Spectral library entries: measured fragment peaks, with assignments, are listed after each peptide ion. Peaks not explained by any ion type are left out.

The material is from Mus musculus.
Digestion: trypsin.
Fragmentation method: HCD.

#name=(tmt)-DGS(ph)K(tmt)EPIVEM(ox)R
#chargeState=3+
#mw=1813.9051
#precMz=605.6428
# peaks
258.156 / 100 <y2-CH4SO>
572.983 / 81 <parent-H3PO4+++>
698.397 / 68 <b9-H3PO4++>
230.170 / 49 <intact tag>
175.119 / 47 <y1>
584.343 / 39 <b7-H3PO4++>
479.273 / 35 <b5-H3PO4++>
696.403 / 29 <y6-CH4SO>
633.875 / 27 <b8-H3PO4++>
528.262 / 19 <b5++>
345.197 / 19 <b1>
414.752 / 19 <b4-H3PO4++>
471.239 / 18 <b3-H3PO4>
112.087 / 17 <Imm-R-NH3>
How sure: confident

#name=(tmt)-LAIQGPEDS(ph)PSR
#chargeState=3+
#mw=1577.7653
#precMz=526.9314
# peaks
414.291 / 100 <b2>
359.203 / 27 <y3>
101.071 / 25 <Imm-Q>
343.254 / 24 <b1>
826.368 / 22 <y8-H3PO4>
230.170 / 21 <intact tag>
543.252 / 20 <y5-H3PO4>
672.294 / 15 <y6-H3PO4>
175.119 / 13 <y1>
655.434 / 13 <b4>
769.347 / 12 <y7-H3PO4>
428.225 / 11 <y4-H3PO4>
499.380 / 9 <a3>
155.081 / 9 <internal GP>
386.296 / 9 <a2>
315.259 / 8 <a1>
712.455 / 8 <b5>
385.177 / 7 <y7-H3PO4++>
199.107 / 5 <internal PE-CO>
227.102 / 5 <internal PE>
695.429 / 5 <b5-NH3>
752.260 / 5 <y6-H2O>
434.165 / 4 <y7++>
112.087 / 4 <Imm-R-NH3>
102.055 / 4 <Imm-E>
342.177 / 3 <y3-NH3>
158.092 / 3 <y1-NH3>
262.151 / 3 <y2>
How sure: confident